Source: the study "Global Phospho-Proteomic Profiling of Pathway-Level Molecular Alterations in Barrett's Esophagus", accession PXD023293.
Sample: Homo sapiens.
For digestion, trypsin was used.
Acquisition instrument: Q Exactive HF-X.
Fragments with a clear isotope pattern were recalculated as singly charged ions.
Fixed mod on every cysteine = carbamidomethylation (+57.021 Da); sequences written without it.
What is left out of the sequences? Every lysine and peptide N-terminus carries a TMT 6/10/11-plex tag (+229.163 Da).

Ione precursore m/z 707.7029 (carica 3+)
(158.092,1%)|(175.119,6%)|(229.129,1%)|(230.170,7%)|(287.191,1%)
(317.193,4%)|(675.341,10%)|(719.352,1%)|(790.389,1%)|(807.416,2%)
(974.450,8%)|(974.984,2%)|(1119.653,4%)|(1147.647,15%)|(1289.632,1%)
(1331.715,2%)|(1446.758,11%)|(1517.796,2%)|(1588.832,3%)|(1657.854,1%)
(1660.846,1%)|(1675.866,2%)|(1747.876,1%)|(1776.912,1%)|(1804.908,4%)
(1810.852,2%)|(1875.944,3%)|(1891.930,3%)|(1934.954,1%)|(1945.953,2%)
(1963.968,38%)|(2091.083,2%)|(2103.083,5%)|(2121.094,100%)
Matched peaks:
175.119  y1
317.193  y3
675.341  y7
974.450  y10
1660.846  y16
1747.876  y17
287.191  b1
719.352  b7
790.389  b8
1147.647  b9
1446.758  b12
1517.796  b13
1588.832  b14
1675.866  b15
1804.908  b16
1875.944  b17
158.092  y1-NH3
229.129  y2-NH3
1657.854  b15-H2O
1119.653  a9
1776.912  a16
2121.094  p
230.170  whole tag
Top candidate: GSSGGSGAKPSDAASEAAR 99%
Modifications: only the fixed ones
Calculated mass: 2120.0864 Da
Precursor mass error: +0.2 ppm
Share of listed intensity explained: 76%
Bond coverage: 13 of 18
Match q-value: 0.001
Species: Homo sapiens
Measured neutral mass: 2120.087 Da
Order not fixed by the main ion series: G4-G7, P10-D12